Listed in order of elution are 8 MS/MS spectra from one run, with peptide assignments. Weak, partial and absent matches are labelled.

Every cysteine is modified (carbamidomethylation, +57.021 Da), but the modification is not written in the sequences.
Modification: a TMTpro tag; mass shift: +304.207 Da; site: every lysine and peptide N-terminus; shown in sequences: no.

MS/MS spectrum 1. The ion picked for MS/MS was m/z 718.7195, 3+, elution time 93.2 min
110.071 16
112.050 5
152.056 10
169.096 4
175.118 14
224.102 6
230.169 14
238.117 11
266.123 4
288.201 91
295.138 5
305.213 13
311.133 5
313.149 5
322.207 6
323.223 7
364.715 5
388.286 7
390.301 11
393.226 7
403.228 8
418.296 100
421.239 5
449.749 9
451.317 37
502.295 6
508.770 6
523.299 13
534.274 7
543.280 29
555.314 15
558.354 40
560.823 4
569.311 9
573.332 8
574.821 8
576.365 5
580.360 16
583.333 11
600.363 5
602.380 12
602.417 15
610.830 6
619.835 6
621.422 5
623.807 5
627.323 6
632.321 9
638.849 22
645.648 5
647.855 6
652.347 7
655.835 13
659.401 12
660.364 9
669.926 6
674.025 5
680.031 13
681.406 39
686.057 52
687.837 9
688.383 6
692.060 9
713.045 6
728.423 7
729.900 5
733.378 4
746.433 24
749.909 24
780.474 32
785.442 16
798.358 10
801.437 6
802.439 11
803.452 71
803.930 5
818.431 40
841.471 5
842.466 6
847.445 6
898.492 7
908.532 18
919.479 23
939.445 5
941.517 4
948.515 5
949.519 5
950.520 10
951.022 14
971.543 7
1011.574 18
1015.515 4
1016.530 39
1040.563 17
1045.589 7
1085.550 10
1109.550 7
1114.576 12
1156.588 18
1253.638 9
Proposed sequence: LAS(ph)PGEGLHQVTEK (98%)
Theoretical neutral mass: 2153.1379 Da
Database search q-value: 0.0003
Fragment annotation: 110.071 imm H | 305.213 tag ion | 390.301 a1 | 418.296 b1 | 451.317 y1 | 523.299 y6^2+ | 558.354 b3-H3PO4 | 574.821 b9-H3PO4^2+ | 580.360 y2 | 623.807 b9^2+ | 638.849 b10-H3PO4^2+ | 681.406 y3 | 686.057 p-H3PO4^3+ | 687.837 b10^2+ | 688.383 b11-H3PO4^2+ | 713.045 p-NH3^3+ | 749.909 y11^2+ | 780.474 y4 | 841.471 b6-H3PO4 | 898.492 b7-H3PO4 | 908.532 y5 | 939.445 b6 | 1011.574 b8-H3PO4 | 1045.589 y6 | 1109.550 b8

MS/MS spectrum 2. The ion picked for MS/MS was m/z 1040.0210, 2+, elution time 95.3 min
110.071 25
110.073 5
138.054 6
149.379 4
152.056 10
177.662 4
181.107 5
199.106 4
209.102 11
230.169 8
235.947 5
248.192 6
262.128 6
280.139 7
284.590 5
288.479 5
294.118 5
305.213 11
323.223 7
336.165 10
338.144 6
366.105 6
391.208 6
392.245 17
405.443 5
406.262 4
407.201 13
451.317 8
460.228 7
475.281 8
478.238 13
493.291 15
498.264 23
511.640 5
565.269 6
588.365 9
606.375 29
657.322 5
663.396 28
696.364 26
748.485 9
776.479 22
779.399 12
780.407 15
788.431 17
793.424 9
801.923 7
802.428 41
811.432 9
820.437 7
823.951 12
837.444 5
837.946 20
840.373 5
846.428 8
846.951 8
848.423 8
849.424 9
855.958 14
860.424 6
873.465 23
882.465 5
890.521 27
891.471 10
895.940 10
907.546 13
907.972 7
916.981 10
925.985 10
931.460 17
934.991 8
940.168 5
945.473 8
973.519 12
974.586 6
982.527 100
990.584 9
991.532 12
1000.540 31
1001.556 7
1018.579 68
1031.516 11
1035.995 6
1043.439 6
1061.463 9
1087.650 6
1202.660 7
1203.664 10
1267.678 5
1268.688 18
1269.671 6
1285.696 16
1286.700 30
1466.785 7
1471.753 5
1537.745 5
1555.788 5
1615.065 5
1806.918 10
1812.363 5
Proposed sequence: STIGLNQPST(ph)PTHAASI (98%)
Theoretical neutral mass: 2078.0370 Da
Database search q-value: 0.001
Specificity: one end was not made by the enzyme
Fragment annotation: 110.071 imm H | 280.139 internal-HAA | 305.213 tag ion | 336.165 internal-PTH | 366.105 internal-PST(ph) | 392.245 b1 | 407.201 internal-PTHA | 475.281 b2-H2O | 478.238 internal-PTHAA | 493.291 b2 | 498.264 y5 | 565.269 internal-PTHAAS | 588.365 b3-H2O | 606.375 b3 | 663.396 b4 | 696.364 y7 | 748.485 a5 | 776.479 b5 | 779.399 y8-H3PO4 | 890.521 b6 | 990.584 a7 | 1001.556 b7-NH3 | 1018.579 b7 | 1031.516 p-NH3^2+ | 1061.463 y10 | 1202.660 b9 | 1203.664 b9 iso1 | 1285.696 b10-H3PO4

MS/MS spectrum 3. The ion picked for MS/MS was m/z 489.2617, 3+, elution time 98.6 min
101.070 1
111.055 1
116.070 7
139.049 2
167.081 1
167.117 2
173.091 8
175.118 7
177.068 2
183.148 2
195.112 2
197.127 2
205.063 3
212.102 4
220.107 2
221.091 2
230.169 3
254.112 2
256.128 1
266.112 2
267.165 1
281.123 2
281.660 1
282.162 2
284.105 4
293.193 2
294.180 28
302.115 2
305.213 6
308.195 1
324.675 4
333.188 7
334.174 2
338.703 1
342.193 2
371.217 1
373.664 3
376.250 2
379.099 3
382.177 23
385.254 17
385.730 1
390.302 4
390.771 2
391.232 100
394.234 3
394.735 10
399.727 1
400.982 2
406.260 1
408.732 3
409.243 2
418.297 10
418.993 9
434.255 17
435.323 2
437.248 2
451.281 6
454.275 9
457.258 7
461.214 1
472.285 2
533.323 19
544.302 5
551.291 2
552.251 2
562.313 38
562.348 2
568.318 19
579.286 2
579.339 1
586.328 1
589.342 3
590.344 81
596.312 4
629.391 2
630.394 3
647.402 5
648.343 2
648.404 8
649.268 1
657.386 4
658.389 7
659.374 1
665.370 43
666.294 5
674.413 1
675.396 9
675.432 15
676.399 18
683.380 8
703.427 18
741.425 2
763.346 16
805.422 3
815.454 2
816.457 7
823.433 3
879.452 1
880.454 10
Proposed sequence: LDGLPNS(ph)PIR (98%)
Theoretical neutral mass: 1464.7662 Da
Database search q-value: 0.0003
Fragment annotation: 175.118 y1 | 305.213 tag ion | 333.188 y6-H3PO4^2+ | 373.664 y6-NH3^2+ | 379.099 internal-PNS(ph) | 382.177 y6^2+ | 385.254 y3 | 390.302 a1 | 418.297 b1 | 454.275 y4-H3PO4 | 533.323 b2 | 552.251 y4 | 562.348 a3 | 568.318 y5-H3PO4 | 590.344 b3 | 649.268 y5-NH3 | 665.370 y6-H3PO4 | 666.294 y5 | 675.432 a4 | 703.427 b4 | 763.346 y6

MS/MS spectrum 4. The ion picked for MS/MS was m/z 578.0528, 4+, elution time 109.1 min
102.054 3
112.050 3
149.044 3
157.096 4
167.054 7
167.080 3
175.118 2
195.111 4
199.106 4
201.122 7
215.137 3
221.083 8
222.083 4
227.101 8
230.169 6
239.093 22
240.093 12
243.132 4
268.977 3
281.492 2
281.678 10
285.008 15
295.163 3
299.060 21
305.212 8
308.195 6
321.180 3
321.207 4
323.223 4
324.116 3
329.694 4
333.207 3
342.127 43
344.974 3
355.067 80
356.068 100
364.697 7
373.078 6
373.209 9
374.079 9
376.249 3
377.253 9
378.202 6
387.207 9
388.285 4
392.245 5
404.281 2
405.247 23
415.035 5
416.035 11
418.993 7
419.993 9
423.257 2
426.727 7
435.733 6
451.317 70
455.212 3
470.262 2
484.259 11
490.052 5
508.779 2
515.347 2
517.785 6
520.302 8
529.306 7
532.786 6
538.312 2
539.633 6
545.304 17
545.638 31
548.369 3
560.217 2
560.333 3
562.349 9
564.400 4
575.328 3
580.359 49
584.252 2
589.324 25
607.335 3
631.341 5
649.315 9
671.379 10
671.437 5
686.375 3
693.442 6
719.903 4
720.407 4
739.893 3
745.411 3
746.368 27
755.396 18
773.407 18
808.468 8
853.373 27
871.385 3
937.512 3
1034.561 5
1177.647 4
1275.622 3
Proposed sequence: SQS(ph)PSPPPLPEDLEK (99%)
Theoretical neutral mass: 2308.1849 Da
Fragment annotation: 102.054 imm E | 281.678 y2-H2O^2+ | 305.212 tag ion | 308.195 internal-PPL | 324.116 internal-PED-H2O | 342.127 internal-PED | 392.245 b1 | 405.247 internal-PPPL | 451.317 y1 | 455.212 internal-LPED | 508.779 y6-H2O^2+ | 517.785 y6^2+ | 520.302 b2 | 562.349 y2-H2O | 580.359 y2 | 584.252 internal-PEDLE | 589.324 b3-H3PO4 | 631.341 internal-PPPLPE | 649.315 internal-PPLPED | 671.379 y9^2+ | 686.375 b4-H3PO4 | 693.442 y3 | 719.903 y10^2+ | 720.407 y10^2+ iso1 | 773.407 b5-H3PO4 | 808.468 y4 | 853.373 b5-H2O | 871.385 b5 | 937.512 y5 | 1034.561 y6 | 1177.647 b9-H3PO4 | 1275.622 b9

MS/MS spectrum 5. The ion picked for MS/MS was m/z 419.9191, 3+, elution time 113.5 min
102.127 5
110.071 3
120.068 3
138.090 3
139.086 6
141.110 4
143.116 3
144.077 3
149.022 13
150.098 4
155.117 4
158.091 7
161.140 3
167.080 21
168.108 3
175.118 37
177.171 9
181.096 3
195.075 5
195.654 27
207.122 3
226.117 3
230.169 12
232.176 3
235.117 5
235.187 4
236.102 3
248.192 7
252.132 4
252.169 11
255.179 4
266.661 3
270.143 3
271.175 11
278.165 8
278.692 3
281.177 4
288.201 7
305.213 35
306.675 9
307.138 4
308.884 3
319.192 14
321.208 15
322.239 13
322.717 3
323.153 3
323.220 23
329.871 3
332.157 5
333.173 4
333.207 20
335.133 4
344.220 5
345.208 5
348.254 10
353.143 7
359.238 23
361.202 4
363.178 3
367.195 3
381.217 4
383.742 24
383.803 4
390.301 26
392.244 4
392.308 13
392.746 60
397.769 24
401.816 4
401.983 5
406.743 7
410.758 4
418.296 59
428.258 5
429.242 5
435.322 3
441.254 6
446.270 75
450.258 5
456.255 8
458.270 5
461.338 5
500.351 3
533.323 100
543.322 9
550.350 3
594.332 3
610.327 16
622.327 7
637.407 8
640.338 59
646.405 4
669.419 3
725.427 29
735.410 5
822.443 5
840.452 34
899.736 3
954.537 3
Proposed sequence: IDIS(-h2o)PSALR (90%)
Theoretical neutral mass: 1256.7413 Da
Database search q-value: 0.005
Fragment annotation: 158.091 y1-NH3 | 175.118 y1 | 271.175 y2-NH3 | 288.201 y2 | 305.213 tag ion | 306.675 y6^2+ | 359.238 y3 | 367.195 internal-IS(-h2o)PS | 390.301 a1 | 418.296 b1 | 428.258 y4-H2O | 429.242 y4-NH3 | 446.270 y4 | 533.323 b2 | 543.322 y5 | 594.332 y6-H2O | 646.405 b3 | 725.427 y7 | 822.443 y8-H2O | 840.452 y8

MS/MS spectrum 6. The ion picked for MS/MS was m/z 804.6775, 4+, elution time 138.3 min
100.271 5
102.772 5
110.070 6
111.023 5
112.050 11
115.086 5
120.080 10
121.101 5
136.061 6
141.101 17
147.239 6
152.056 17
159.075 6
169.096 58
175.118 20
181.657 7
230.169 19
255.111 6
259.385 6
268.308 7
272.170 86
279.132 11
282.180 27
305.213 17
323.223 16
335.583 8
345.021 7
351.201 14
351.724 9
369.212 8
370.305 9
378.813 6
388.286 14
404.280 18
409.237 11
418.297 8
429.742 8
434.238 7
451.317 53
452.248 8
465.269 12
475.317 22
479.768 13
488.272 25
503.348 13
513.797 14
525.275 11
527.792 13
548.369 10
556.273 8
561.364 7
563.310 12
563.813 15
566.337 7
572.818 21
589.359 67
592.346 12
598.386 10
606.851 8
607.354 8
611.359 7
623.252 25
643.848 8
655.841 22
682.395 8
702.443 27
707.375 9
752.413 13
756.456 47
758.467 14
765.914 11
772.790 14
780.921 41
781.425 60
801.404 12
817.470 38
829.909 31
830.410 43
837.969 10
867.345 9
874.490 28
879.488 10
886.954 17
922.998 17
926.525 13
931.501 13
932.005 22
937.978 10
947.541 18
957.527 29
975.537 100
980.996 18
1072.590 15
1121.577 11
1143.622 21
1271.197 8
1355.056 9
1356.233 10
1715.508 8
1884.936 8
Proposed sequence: GLNLDGTPALSTLGGFSPASKPSS(ph)PR (85%); or GLNLDGTPALSTLGGFSPASKPS(ph)SPR (10%)
Too few site-determining ions to place the modification firmly.
Theoretical neutral mass: 3214.6884 Da
Fragment annotation, assuming the first: 120.080 imm F | 175.118 y1 | 272.170 y2 | 282.180 internal-PAL | 305.213 tag ion | 369.212 internal-PALS | 475.317 b2 | 525.275 y5-H3PO4 | 561.364 a3 | 589.359 b3 | 606.851 y9-H3PO4^2+ | 607.354 y9-H3PO4^2+ iso1 | 623.252 y5 | 655.841 y9^2+ | 702.443 b4 | 752.413 y12-H3PO4^2+ | 780.921 y13-H3PO4^2+ | 781.425 y13-H3PO4^2+ iso1 | 801.404 y12^2+ | 817.470 b5 | 829.909 y13^2+ | 830.410 y13^2+ iso1 | 874.490 b6 | 931.501 y16-H3PO4^2+ | 932.005 y16-H3PO4^2+ iso1 | 947.541 a7 | 957.527 b7-H2O | 975.537 b7 | 1072.590 b8 | 1143.622 b9

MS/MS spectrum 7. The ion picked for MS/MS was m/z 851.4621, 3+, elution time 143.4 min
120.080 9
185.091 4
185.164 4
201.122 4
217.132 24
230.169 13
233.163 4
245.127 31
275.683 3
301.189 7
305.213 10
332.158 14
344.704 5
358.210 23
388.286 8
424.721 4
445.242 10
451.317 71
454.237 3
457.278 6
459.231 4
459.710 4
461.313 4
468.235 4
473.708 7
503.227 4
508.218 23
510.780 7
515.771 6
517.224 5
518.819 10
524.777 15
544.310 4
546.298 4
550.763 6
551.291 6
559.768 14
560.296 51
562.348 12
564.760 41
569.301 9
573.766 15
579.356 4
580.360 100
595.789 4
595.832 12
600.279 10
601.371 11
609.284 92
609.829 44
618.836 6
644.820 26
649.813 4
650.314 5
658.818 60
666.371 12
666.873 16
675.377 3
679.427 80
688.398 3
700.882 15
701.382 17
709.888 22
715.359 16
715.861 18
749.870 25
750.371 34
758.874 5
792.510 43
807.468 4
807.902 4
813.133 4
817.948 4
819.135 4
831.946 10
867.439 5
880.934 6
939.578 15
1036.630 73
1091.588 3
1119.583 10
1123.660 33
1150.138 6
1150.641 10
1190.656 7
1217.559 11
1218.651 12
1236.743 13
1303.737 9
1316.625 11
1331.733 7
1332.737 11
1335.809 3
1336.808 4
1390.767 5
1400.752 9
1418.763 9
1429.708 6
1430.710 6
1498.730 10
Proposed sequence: RAS(ph)SCSLAVISPFLVEK (90%); or RASS(ph)CSLAVISPFLVEK (5%)
Too few site-determining ions to place the modification firmly.
Theoretical neutral mass: 2551.3730 Da
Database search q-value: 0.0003
Fragment annotation, assuming the first: 120.080 imm F | 185.091 internal-SP | 201.122 internal-SL | 217.132 internal-PF-CO | 245.127 internal-PF | 301.189 b3-H3PO4^2+ | 305.213 tag ion | 332.158 internal-SPF | 344.704 b4-H3PO4^2+ | 358.210 internal-PFL | 424.721 b5-H3PO4^2+ | 445.242 internal-ISPF | 451.317 y1 | 457.278 internal-PFLV | 461.313 b1 | 468.235 b6-H3PO4^2+ | 473.708 b5^2+ | 508.218 b6-H2O^2+ | 517.224 b6^2+ | 518.819 y6^2+ | 524.777 b7-H3PO4^2+ | 560.296 b8-H3PO4^2+ | 562.348 y2-H2O | 564.760 b7-H2O^2+ | 573.766 b7^2+ | 580.360 y2 | 600.279 b8-H2O^2+ | 601.371 b3-H3PO4 | 609.284 b8^2+ | 609.829 b9-H3PO4^2+ | 649.813 b9-H2O^2+ | 650.314 b9-H2O^2+ iso1 | 658.818 b9^2+ | 666.371 b10-H3PO4^2+ | 666.873 b10-H3PO4^2+ iso1 | 679.427 y3 | 688.398 b4-H3PO4 | 709.888 b11-H3PO4^2+ | 715.359 b10^2+ | 715.861 b10^2+ iso1 | 749.870 b11-H2O^2+ | 750.371 b11-H2O^2+ iso1 | 758.874 b11^2+ | 792.510 y4 | 831.946 b13-H3PO4^2+ | 880.934 b13^2+ | 939.578 y5 | 1036.630 y6 | 1119.583 b8-H3PO4 | 1123.660 y7 | 1217.559 b8 | 1218.651 b9-H3PO4 | 1236.743 y8 | 1316.625 b9 | 1331.733 b10-H3PO4 | 1332.737 b10-H3PO4 iso1 | 1335.809 y9 | 1336.808 y9 iso1 | 1418.763 b11-H3PO4 | 1429.708 b10 | 1430.710 b10 iso1 | 1498.730 b11-H2O

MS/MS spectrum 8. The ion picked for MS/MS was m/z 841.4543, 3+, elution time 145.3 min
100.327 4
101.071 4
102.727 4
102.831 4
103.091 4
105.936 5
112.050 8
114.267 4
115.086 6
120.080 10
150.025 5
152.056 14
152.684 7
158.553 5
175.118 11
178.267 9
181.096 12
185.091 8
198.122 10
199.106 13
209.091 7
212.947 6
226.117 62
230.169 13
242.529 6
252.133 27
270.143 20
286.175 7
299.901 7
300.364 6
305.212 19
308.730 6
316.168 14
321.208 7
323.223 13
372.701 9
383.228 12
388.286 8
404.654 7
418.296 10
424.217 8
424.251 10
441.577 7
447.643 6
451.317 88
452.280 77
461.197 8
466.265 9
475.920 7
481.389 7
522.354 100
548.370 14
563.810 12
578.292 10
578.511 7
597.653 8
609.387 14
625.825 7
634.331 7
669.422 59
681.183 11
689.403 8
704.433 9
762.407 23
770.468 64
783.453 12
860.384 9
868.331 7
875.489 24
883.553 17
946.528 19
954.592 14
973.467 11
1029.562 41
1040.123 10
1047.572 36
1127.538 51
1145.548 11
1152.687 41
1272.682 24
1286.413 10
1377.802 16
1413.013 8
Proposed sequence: FPSS(ph)GLATPQPTALTFAK (50%); or FPS(ph)SGLATPQPTALTFAK (50%)
Too few site-determining ions to place the modification firmly.
Fragment annotation, assuming the first: 101.071 imm Q | 120.080 imm F | 181.096 internal-TP-H2O | 185.091 internal-PS | 198.122 internal-PQ-CO | 199.106 internal-TP | 226.117 internal-PQ | 252.133 internal-ATP-H2O | 270.143 internal-ATP | 286.175 internal-LAT | 305.212 tag ion | 383.228 internal-LATP | 424.217 internal-TPQP | 451.317 y1 | 452.280 b1 | 522.354 y2 | 669.422 y3 | 689.403 y10^2+ | 762.407 b5-H3PO4 | 770.468 y4 | 860.384 b5 | 875.489 b6-H3PO4 | 883.553 y5 | 946.528 b7-H3PO4 | 954.592 y6 | 973.467 b6 | 1047.572 b8-H3PO4 | 1127.538 b8-H2O | 1145.548 b8 | 1152.687 y8 | 1272.682 b10-H3PO4 | 1377.802 y10

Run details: TMT-labelled peptides enriched for phosphopeptides (pS/pT/pY), fractionated, analysed by LC-MS with a 180 min gradient. The sample: fraction: 1. Peptides were generated by digestion with trypsin. Frag. method: HCD.